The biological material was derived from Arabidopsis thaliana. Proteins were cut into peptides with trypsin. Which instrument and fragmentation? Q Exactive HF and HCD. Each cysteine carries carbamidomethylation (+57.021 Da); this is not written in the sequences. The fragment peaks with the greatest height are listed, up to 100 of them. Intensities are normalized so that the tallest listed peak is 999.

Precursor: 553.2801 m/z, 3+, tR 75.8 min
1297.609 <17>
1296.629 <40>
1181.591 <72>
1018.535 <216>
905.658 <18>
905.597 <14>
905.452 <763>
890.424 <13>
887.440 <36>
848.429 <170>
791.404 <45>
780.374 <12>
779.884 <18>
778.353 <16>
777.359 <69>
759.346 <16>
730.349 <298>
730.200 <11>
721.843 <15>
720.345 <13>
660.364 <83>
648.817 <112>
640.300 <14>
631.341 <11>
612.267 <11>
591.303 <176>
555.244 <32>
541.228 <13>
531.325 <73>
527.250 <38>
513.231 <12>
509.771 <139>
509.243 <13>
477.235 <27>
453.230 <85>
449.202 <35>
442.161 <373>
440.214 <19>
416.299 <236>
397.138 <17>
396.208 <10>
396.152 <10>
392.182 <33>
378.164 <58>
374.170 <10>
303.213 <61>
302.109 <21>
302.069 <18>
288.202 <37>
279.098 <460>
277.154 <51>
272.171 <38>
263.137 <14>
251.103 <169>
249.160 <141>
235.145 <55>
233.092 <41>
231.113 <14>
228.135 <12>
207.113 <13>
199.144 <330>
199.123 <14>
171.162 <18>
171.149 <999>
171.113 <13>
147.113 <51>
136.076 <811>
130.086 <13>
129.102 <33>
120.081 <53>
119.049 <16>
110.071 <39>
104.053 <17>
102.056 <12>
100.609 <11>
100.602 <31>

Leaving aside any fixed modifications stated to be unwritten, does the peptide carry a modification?
No modifications to list.

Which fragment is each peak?
147.113: y1 | 303.213: y2 | 416.299: y3 | 531.325: y4 | 660.364: y5 | 791.404: y6 | 396.208: y6(2+) | 848.429: y7 | 905.452: y8 | 453.230: y8(2+) | 1018.535: y9 | 509.771: y9(2+) | 1181.591: y10 | 591.303: y10(2+) | 1296.629: y11 | 648.817: y11(2+) | 730.349: y12(2+) | 779.884: y13(2+) | 199.144: b2 | 477.235: b4 | 640.300: b5 | 129.102: y1-H2O | 130.086: y1-NH3 | 887.440: y8-H2O | 171.149: a2 | 171.113: LG internal | 228.135: LGG internal | 235.145: VY-CO internal | 249.160: YL-CO internal | 251.103: YD-CO internal | 263.137: VY internal | 277.154: YL internal | 279.098: YD internal | 378.164: VYD internal | 392.182: DYL internal | 442.161: YDY internal | 449.202: DYLG internal | 541.228: VYDY internal | 555.244: YDYL internal | 102.056: imm. E | 104.053: imm. M | 136.076: imm. Y

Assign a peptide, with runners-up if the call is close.
VVYDYLGGMEDIRK
Estimated probability: 99%

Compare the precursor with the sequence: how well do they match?
Since the calculated m/z is 553.2800, the error works out to +0.2 ppm.

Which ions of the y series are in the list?
y1, y2, y3, y4, y5, y6, y7, y8, y9, y10, y11, y12 and y13.

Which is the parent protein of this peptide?
Polynucleotide adenylyltransferase family protein (MQM1.4, F4KE92), residues 209 to 222; number of other genes with the same peptide: 4.